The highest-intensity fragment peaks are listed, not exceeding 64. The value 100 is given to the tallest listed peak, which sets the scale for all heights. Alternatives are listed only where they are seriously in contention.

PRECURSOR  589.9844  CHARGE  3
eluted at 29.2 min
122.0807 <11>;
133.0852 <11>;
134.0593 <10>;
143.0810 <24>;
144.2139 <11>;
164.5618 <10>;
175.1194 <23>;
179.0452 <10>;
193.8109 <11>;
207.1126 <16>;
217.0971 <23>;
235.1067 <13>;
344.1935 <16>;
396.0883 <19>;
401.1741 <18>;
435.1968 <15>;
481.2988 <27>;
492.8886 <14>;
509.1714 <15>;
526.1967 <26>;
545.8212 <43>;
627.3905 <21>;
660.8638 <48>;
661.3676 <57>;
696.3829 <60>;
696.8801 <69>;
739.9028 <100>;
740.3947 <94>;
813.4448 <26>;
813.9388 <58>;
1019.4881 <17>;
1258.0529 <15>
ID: AAFSATEEGFLTLVRR
Estimated probability: 90%
Chemical formula: C79H126N22O24; Precursor mass error: -0.1 ppm; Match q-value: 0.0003; Measured neutral mass: 1766.931 Da; Order taken from the database: T6-E7, G9-R15
Annotation:
ion	m/z
y1 +R	175.1194
y8++	481.2988
y9++ +E	545.8212
y11++ +TE	660.8638
y12++ +A	696.3829
y13++ +S	739.9028
b2 +AA	143.0810
y5-NH3	627.3905
y11++ 13C	661.3676
y12++ 13C	696.8801

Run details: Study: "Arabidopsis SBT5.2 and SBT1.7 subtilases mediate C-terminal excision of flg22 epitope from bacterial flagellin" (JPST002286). Enzymatic digestion was performed using trypsin. Instrument: Q Exactive, HCD.